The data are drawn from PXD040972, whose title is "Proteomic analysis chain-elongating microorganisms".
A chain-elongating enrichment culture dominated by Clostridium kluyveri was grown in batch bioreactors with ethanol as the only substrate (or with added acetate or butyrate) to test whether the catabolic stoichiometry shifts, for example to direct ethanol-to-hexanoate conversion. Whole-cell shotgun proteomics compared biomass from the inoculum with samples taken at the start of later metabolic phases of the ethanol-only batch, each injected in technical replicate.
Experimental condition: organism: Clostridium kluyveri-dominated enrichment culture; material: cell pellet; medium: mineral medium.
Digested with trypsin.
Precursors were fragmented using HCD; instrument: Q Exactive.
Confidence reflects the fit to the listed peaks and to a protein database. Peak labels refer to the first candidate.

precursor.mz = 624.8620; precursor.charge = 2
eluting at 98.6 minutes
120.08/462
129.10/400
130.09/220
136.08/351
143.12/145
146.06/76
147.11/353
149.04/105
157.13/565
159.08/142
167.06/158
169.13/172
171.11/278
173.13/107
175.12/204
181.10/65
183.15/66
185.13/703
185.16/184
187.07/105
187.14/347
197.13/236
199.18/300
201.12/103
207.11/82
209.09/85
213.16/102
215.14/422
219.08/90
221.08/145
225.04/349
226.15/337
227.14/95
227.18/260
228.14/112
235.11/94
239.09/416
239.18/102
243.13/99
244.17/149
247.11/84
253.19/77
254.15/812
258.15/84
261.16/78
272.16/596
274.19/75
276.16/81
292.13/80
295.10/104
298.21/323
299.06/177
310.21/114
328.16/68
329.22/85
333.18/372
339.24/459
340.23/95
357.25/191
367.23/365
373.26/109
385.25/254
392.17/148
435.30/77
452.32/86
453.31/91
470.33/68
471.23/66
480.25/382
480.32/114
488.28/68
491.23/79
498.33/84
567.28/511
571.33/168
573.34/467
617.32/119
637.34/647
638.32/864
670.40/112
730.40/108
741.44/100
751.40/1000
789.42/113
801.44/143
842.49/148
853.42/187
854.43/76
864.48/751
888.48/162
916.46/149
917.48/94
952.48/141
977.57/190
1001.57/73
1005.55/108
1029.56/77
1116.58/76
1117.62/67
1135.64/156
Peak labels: y1 = 147.11 | y2 = 276.16 | y3 = 333.18 | y4 = 480.25 | y5 = 567.28 | y6 = 638.32 | y7 = 751.40 | y8 = 864.48 | y9 = 977.57 | y11 = 1135.64 | b2 = 171.11 | b3 = 272.16 | b4 = 385.25 | b5 = 498.33 | y1-H2O = 129.10 | y1-NH3 = 130.09 | y2-H2O = 258.15 | y11-H2O = 1117.62 | b3-H2O = 254.15 | b4-H2O = 367.23 | b5-H2O = 480.32 | a2 = 143.12 | a3 = 244.17 | a4 = 357.25 | a5 = 470.33 | SFG internal = 292.13 | LLA internal = 298.21 | F immonium = 120.08
First choice: LGTLLLASFGEK [0.99]
Formula: C58H97N13O17 | Calculated mass: 1247.7125 Da | Explained intensity: 43% | Bond coverage: 11 of 11 | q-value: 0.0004 | Measured neutral mass: 1247.709 Da